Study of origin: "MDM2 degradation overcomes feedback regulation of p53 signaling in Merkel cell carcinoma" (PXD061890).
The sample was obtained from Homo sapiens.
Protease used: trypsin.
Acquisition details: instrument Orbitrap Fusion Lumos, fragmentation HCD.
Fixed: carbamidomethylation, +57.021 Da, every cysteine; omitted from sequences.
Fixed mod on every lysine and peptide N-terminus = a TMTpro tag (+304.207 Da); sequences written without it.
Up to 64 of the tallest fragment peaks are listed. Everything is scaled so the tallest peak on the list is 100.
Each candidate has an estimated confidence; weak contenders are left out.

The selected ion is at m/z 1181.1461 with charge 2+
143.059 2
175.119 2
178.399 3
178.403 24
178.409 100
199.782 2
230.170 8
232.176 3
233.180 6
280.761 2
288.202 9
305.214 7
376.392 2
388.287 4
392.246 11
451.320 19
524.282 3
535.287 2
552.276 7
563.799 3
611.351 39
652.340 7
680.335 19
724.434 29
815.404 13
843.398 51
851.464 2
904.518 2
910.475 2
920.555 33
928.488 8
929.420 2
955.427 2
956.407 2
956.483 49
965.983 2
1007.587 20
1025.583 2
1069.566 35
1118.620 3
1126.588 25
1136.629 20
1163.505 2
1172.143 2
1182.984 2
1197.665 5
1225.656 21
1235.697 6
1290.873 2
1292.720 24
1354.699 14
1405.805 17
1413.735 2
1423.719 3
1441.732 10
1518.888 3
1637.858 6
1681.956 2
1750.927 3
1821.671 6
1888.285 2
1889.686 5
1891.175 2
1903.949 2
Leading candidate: SCQYILGVESPVICK (prob. 99%)
Modifications: only the fixed ones | Calculated mass: 2360.2729 Da | Backbone bonds with an ion: 13 of 14 | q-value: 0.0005 | Protein: Endoplasmic reticulum lectin 1 (ERLEC1, Q96DZ1) | Position in protein: 454-468 | Observed mass: 2360.278 Da | Termini: one end was not made by the enzyme
Fragment assignments:
305.214,intact tag
392.246,b1
451.320,y1
524.282,a2
552.276,b2
611.351,y2
652.340,a3
680.335,b3
724.434,y3
815.404,a4
843.398,b4
920.555,y5
928.488,a5
956.483,b5
1007.587,y6
1069.566,b6
1118.620,y7-H2O
1126.588,b7
1136.629,y7
1172.143,p-H2O²⁺
1197.665,a8
1225.656,b8
1235.697,y8
1292.720,y9
1354.699,b9
1405.805,y10
1413.735,a10
1423.719,b10-H2O
1441.732,b10
1518.888,y11
1637.858,b12
1681.956,y12
1750.927,b13